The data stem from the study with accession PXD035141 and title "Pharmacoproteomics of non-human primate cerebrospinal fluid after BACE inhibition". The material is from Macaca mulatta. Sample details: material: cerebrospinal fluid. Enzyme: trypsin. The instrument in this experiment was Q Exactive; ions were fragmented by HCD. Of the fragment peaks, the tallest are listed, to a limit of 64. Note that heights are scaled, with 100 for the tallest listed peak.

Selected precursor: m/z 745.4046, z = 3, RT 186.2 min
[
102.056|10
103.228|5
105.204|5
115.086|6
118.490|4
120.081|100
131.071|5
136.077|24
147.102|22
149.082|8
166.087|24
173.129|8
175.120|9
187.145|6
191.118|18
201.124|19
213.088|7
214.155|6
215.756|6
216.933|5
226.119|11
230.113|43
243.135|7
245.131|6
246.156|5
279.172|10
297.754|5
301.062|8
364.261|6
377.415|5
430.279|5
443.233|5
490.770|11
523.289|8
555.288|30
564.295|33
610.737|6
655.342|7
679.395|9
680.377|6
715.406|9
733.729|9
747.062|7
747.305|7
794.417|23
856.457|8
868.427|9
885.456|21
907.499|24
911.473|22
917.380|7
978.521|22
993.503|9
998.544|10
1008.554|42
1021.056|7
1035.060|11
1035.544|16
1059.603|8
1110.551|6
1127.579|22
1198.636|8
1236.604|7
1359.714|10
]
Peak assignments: y1 +F at 166.087; y2 +L at 279.172; y4 +PF at 523.289; y5 +R at 679.395; y6 +D at 794.417; y7 +L at 907.499; y8 +T at 1008.554; b7 at 885.456; b7^2 at 443.233; b8 +L at 998.544; b9 +E at 1127.579; b9^2 at 564.295; b14^2 at 856.457; b16^2 +PF at 978.521; b17^2 +L at 1035.060; b7-NH3 at 868.427; b8-H2O^2 at 490.770; b9-NH3 at 1110.551; b9-H2O^2 at 555.288; b11-H2O^2 at 655.342; a2 at 214.155; internal VT-CO at 173.129; internal VT at 201.124; internal LE at 243.135; immonium E at 102.056; immonium F at 120.081
Candidates:
- QLNRPEFLEVTLDRPFLF [confident, 99%]
Modifications: none | Precursor error: +1.1 ppm | Backbone bonds with an ion: 10 of 17 | Precursor neutral mass: 2233.192 Da | Order not fixed by the main ion series: Q1-F7, P15-F16